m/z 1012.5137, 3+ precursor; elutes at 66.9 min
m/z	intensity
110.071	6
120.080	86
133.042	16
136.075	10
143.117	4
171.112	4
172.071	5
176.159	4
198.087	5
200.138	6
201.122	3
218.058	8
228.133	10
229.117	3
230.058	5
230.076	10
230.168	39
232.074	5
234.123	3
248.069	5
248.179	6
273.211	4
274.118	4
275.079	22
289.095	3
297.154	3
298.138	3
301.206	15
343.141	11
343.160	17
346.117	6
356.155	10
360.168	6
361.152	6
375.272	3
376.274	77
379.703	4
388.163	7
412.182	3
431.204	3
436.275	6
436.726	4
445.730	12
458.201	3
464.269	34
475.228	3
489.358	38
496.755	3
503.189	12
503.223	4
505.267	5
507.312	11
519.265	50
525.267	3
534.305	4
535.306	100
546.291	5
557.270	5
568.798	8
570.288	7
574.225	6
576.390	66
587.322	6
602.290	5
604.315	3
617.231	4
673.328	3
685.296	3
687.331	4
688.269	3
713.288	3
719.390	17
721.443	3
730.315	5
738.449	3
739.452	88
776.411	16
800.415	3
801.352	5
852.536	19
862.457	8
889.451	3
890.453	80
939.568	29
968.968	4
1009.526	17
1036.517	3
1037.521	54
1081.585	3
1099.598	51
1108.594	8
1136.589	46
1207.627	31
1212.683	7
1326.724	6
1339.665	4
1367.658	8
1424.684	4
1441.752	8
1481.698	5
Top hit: [TMT6plex]-AYAPSGNFVAC[Carbamidomethyl]GGLDNIC[Carbamidomethyl]SIYSLK[TMT6plex] (prob. 99%)
Monoisotopic mass: 3034.5298 Da
Mass error: -3.5 ppm
Explained intensity: 84%
Bond coverage: 22 of 23
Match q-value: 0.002
Protein: Guanine nucleotide-binding protein G(I)/G(S)/G(T) subunit beta-2 (GNB2, P62879)
Precursor neutral mass: 3034.519 Da
Specificity: one end was not made by the enzyme
Residues whose order the peaks leave open: P4-S5
Peak annotations:
m/z 120.080: imm. F
m/z 133.042: imm. C(cam)
m/z 136.075: imm. Y
m/z 143.117: int. VA-CO
m/z 171.112: int. VA
m/z 172.071: int. GN
m/z 200.138: int. NI-CO
m/z 201.122: int. SI
m/z 218.058: int. C[Carbamidomethyl]G
m/z 228.133: int. NI
m/z 229.117: int. LD
m/z 230.058: int. C[Carbamidomethyl]S-H2O
m/z 230.076: int. DN
m/z 230.168: intact tag
m/z 232.074: int. AC[Carbamidomethyl]
m/z 248.069: int. C[Carbamidomethyl]S
m/z 273.211: a1
m/z 274.118: int. IC[Carbamidomethyl]
m/z 275.079: int. C[Carbamidomethyl]GG
m/z 289.095: int. AC[Carbamidomethyl]G
m/z 301.206: b1
m/z 343.141: int. IC[Carbamidomethyl]S-H2O
m/z 343.160: int. LDN
m/z 346.117: int. AC[Carbamidomethyl]GG
m/z 356.155: int. PSGN
m/z 361.152: int. IC[Carbamidomethyl]S
m/z 376.274: y1
m/z 388.163: int. NIC[Carbamidomethyl]
m/z 436.275: a2
m/z 464.269: b2
m/z 489.358: y2
m/z 503.189: int. DNIC[Carbamidomethyl]
m/z 503.223: int. PSGNF
m/z 507.312: a3
m/z 535.306: b3
m/z 576.390: y3
m/z 602.290: int. PSGNFV
m/z 719.390: b5
m/z 721.443: y4-H2O
m/z 739.452: y4
m/z 776.411: b6
m/z 852.536: y5
m/z 862.457: a7
m/z 890.453: b7
m/z 939.568: y6
m/z 1009.526: a8
m/z 1037.521: b8
m/z 1081.585: y7-H2O
m/z 1099.598: y7
m/z 1108.594: a9
m/z 1136.589: b9
m/z 1207.627: b10
m/z 1212.683: y8
m/z 1326.724: y9
m/z 1339.665: a11
m/z 1367.658: b11
m/z 1424.684: b12
m/z 1441.752: y10
m/z 1481.698: b13

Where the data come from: The sample analysed here came from Homo sapiens. The proteins underwent trypsin digestion. Spectra were recorded on Q Exactive using HCD fragmentation.